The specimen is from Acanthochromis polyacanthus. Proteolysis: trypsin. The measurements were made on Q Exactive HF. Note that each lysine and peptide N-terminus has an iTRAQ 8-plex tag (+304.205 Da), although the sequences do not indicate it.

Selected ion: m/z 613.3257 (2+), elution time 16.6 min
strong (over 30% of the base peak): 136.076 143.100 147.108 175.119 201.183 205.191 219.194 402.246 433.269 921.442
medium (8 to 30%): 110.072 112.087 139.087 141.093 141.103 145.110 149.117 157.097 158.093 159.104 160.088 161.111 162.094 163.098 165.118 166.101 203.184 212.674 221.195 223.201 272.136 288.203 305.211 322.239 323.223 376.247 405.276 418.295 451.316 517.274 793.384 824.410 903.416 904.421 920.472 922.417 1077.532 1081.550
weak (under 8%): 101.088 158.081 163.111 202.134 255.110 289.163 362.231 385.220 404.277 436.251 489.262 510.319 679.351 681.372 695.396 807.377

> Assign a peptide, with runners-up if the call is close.
QFEDLNR
Match probability: 99%

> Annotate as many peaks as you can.
y1 (175.119) | y2 (289.163) | y3 (402.246) | y4 (517.274) | y6 (793.384) | b1 (433.269) | b4 (824.410) | y1-NH3 (158.093) | y2-NH3 (272.136) | y3-NH3 (385.220) | b4-NH3 (807.377) | b5-NH3 (920.472) | a1 (405.276) | R-NH3 immonium (112.087) | intact tag (305.211)

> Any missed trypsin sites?
None.

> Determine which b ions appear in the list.
b1 and b4.

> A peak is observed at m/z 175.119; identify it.
The ion y1 accounts for m/z 175.119: the last residue (R), charge 1+.